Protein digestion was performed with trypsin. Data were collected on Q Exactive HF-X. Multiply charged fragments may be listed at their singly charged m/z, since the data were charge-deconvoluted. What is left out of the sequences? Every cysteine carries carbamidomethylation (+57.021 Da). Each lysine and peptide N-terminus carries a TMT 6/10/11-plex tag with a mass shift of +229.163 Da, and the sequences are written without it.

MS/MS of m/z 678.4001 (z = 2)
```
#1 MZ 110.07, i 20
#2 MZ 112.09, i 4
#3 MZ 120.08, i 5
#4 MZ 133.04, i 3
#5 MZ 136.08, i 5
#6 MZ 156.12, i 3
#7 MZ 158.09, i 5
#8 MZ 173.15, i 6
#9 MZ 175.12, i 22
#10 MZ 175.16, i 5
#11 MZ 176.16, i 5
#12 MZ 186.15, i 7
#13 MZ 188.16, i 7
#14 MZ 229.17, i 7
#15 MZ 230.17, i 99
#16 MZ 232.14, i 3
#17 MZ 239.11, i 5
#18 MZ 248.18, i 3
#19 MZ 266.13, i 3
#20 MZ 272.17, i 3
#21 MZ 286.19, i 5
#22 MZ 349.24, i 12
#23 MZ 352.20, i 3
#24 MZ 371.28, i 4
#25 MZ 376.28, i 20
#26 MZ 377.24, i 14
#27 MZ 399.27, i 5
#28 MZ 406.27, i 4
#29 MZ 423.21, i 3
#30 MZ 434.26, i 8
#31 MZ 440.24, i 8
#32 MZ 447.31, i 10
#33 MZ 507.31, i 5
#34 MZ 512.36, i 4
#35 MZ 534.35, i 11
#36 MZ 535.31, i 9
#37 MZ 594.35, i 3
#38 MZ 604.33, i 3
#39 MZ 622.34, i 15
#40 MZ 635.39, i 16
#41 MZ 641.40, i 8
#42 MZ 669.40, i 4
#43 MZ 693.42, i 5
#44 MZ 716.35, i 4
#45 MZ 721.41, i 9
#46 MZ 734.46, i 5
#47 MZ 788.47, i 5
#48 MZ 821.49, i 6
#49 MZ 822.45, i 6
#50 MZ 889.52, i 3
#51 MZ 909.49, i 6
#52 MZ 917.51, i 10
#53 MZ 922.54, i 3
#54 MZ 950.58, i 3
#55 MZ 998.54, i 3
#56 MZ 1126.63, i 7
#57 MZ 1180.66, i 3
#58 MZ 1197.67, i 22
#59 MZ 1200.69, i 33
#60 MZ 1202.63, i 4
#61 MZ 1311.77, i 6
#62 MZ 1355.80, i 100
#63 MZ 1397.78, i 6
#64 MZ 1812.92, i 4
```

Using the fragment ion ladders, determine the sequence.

The precursor appears at m/z 678.4001 with charge 2+; its neutral mass is 1354.786 Da.

The y ladder begins at 19.018 (water plus a proton) and is read from the C-terminus:
y1 376.28: +357.26 = K(+229.16)
y2 447.31: +71.03 = A
y3 534.35: +87.04 = S
y4 635.39: +101.04 = T
y5 734.46: +99.07 = V
y6 821.49: +87.03 = S
y7 922.54: +101.05 = T
Subtracting the last y ion from MH+: 433.25 = possibly F + G, after taking off the terminal +229.16 (order not shown)

We read the b series from the N-terminus, starting from a proton (1.007):
b1 377.24: +376.23 = F with the terminal +229.16
b2 434.26: +57.02 = G
b3 535.31: +101.05 = T
b4 622.34: +87.03 = S
b5 721.41: +99.07 = V
b6 822.45: +101.04 = T
b7 909.49: +87.04 = S
The last b ion falls 428.29 short of MH+ minus water, which corresponds to possibly A + K(+229.16) (order not shown)

The peptide matched here is FGTSVTSAK; its mass is calculated as 1354.786 Da.

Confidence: 0.99
Peak labels: 376.28 = y1; 447.31 = y2; 534.35 = y3; 635.39 = y4; 734.46 = y5; 821.49 = y6; 922.54 = y7; 377.24 = b1; 434.26 = b2; 535.31 = b3; 622.34 = b4; 721.41 = b5; 822.45 = b6; 909.49 = b7; 604.33 = b4-18; 349.24 = a1; 406.27 = a2; 507.31 = a3; 594.35 = a4; 693.42 = a5; 669.40 = precursor-18^2; 1355.80 = precursor; 120.08 = immonium F; 230.17 = whole tag